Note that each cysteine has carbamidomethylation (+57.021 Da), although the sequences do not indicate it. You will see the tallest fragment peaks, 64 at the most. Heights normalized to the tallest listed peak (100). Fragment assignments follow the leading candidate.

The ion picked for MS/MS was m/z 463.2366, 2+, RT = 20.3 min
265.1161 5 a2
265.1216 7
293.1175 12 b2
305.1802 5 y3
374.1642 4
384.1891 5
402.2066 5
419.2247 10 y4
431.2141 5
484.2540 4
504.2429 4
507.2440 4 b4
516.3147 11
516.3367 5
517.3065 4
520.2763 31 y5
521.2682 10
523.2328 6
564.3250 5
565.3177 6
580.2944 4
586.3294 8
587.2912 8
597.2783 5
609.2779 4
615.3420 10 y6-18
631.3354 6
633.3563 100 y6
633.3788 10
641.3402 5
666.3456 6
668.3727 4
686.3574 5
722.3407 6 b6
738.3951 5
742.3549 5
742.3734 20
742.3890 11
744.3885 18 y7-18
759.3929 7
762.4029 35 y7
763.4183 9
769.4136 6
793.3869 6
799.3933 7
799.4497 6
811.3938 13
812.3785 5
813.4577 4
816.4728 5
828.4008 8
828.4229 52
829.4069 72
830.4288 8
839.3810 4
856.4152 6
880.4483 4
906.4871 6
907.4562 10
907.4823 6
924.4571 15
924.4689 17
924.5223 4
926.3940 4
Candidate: YEITNTGK
ID confidence: very strong
Modified residues: none; Monoisotopic mass: 924.4553 Da; Intensity explained: 33%; Bonds covered: 6 of 7; Protein's organism: Chryseobacterium nematophagum; Measured neutral mass: 924.459 Da; Order not fixed by the main ion series: G7-K8

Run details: The sample was taken from Chryseobacterium nematophagum. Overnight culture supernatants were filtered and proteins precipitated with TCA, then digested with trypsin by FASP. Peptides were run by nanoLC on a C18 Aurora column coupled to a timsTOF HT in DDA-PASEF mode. Conditions of this sample: material: culture supernatant (secreted proteins); time: overnight culture; extract: TCA precipitation. Protease: trypsin. Mass spectrometer: timsTOF HT.